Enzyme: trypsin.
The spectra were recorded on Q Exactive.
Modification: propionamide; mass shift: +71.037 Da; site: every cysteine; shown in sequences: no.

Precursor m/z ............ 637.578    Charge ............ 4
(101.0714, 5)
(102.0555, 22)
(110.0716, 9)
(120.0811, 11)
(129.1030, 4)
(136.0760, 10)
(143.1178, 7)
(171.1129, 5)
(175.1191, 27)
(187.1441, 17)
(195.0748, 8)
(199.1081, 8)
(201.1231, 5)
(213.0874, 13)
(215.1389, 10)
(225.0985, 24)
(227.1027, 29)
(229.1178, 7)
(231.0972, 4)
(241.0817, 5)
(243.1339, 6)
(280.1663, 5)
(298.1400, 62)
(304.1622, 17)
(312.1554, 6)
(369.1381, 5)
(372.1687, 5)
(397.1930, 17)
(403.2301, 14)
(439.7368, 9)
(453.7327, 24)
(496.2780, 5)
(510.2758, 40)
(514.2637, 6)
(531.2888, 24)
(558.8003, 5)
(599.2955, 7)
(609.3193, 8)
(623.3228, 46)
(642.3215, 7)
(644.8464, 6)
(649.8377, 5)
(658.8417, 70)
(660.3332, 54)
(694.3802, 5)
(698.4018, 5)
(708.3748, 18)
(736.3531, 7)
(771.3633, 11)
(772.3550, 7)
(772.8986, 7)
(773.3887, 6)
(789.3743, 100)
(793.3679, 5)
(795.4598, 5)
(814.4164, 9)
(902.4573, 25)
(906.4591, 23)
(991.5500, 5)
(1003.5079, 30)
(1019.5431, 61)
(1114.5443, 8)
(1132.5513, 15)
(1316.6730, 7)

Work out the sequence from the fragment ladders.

At charge 4+, a precursor m/z of 637.578 gives a neutral mass of 2546.283 Da.

Here is the y series, read from the C-terminus and starting from water plus a proton (19.018):
y1 175.1191: +156.1013 = R
y2 304.1622: +129.0431 = E
y3 403.2301: +99.0679 = V
y4 531.2888: +128.0587 = Q
y5 660.3332: +129.0444 = E
y6 789.3743: +129.0411 = E
y7 902.4573: +113.0830 = L/I
y8 1003.5079: +101.0506 = T
y9 1132.5513: +129.0434 = E
MH+ - last y ion: 1414.74 = residues left unassigned

In the b series, reading runs from the N-terminus and begins at a proton (1.007):
b2 225.0985: +224.0912 = possibly H + S
b3 372.1687: +147.0702 = F
b5 599.2955: +227.1268 = possibly A + R, or L/I + N, or Q + V
b6 736.3531: +137.0576 = H
b7 793.3679: +57.0148 = G
b8 906.4591: +113.0912 = L/I
b9 1019.5431: +113.0840 = L/I
b ion 1316.6730: +297.1299 = residues left unassigned

The complement of y 1132.5513 lies 99.07 from b 1316.6730: V

Putting the steps together: [224.0912 Da]F[227.1268 Da]HGLL[297.1299 Da]VETLEEQVER. This is not a full sequence. Each L may be isoleucine.

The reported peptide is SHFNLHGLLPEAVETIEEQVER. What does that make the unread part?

- SH: calculated 224.091, observed 224.0912
- NL: calculated 227.127, observed 227.1268
- PEA: calculated 297.132, observed 297.1299
Total: 2546.277 Da calculated, 2546.283 Da from the precursor.

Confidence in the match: 99%
Annotated peaks: {"y1": 175.1191, "y2": 304.1622, "y3": 403.2301, "y4": 531.2888, "y5": 660.3332, "y6": 789.3743, "y7": 902.4573, "y8": 1003.5079, "y9": 1132.5513, "b2": 225.0985, "b3": 372.1687, "b5": 599.2955, "b6": 736.3531, "b7": 793.3679, "b7++": 397.1930, "b8": 906.4591, "b8++": 453.7327, "b9": 1019.5431, "b9++": 510.2758, "b10++": 558.8003, "b11++": 623.3228, "b12": 1316.6730, "b12++": 658.8417, "b13++": 708.3748, "b14++": 772.8986, "y4-NH3": 514.2637, "y5-H2O": 642.3215, "y6-H2O": 771.3633, "y6-NH3": 772.3550, "y9-H2O": 1114.5443, "b12-H2O++": 649.8377, "b15-H2O++": 814.4164, "a9": 991.5500, "int. GL-CO": 143.1178, "int. GL": 171.1129, "int. TI-CO": 187.1441, "int. PE-CO": 199.1081, "int. VE-CO": 201.1231, "int. ET-H2O": 213.0874, "int. TI": 215.1389, "int. PE": 227.1027, "int. VE": 229.1178, "int. ET": 231.0972, "int. IE": 243.1339, "int. PEA": 298.1400, "Q immonium": 101.0714, "E immonium": 102.0555, "H immonium": 110.0716, "F immonium": 120.0811}